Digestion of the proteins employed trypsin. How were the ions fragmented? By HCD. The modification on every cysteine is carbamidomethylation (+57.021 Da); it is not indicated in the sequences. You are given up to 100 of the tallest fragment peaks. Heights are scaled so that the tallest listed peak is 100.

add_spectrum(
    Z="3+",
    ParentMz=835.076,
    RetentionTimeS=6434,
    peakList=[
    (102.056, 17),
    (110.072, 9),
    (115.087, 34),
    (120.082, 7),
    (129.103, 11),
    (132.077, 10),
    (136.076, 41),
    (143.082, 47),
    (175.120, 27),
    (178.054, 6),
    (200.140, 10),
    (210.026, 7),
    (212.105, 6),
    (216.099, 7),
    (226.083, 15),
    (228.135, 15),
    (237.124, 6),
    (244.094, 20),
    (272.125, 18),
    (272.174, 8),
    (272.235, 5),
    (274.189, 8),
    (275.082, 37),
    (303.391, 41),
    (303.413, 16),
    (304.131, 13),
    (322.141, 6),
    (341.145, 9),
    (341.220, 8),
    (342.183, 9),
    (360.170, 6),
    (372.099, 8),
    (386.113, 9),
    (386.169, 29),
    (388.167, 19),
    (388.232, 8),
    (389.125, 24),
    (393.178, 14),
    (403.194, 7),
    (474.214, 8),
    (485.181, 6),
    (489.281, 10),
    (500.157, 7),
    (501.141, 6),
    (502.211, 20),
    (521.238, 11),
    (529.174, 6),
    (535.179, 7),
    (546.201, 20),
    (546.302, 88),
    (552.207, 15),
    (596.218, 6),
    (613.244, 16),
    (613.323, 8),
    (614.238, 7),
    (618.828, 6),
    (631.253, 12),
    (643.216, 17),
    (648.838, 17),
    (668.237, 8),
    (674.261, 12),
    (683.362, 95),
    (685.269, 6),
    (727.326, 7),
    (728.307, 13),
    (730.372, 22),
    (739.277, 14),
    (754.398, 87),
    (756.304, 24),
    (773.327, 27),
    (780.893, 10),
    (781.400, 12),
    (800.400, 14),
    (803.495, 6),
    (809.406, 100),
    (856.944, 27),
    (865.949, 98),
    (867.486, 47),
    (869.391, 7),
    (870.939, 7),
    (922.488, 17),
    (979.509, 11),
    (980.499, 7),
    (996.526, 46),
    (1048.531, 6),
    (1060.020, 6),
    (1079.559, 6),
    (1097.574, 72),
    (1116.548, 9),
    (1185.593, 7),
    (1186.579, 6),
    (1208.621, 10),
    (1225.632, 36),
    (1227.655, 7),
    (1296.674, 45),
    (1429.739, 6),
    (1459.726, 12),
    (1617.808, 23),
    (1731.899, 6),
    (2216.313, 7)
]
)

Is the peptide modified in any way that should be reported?
The answer is no.

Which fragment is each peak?
y1: 175.120
y2: 274.189
y3: 388.232
y4: 489.281
y5: 546.302
y6: 683.362
y6++: 342.183
y7: 754.398
y8: 867.486
y9: 996.526
y10: 1097.574
y11: 1225.632
y11++: 613.323
y12: 1296.674
y12++: 648.838
y13: 1459.726
y13++: 730.372
y14++: 780.893
y15: 1617.808
y15++: 809.406
y16++: 865.949
y17++: 922.488
y18++: 979.509
y20++: 1116.548
b2: 143.082
b3: 272.125
b4: 386.169
b5: 546.201
b7: 773.327
y10-H2O: 1079.559
y15-H2O++: 800.400
y16-H2O++: 856.944
b5-NH3: 529.174
b6-NH3: 643.216
b7-NH3: 756.304
b8-NH3: 869.391
a2: 115.087
internal NI-CO: 200.140
internal TN: 216.099
internal EN-H2O: 226.083
internal NI: 228.135
internal EN: 244.094
internal NC: 275.082
internal GTY-H2O: 304.131
internal GTY: 322.141
internal NII: 341.220
internal CNI: 388.167
internal NCN: 389.125
internal GTYA: 393.178
internal NCNI: 502.211
imm E: 102.056
imm H: 110.072
imm Y: 136.076
y14++ isotope: 781.400

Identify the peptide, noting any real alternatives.
#1 AAENCNIIGTYAQTELAHGTNVR | 99%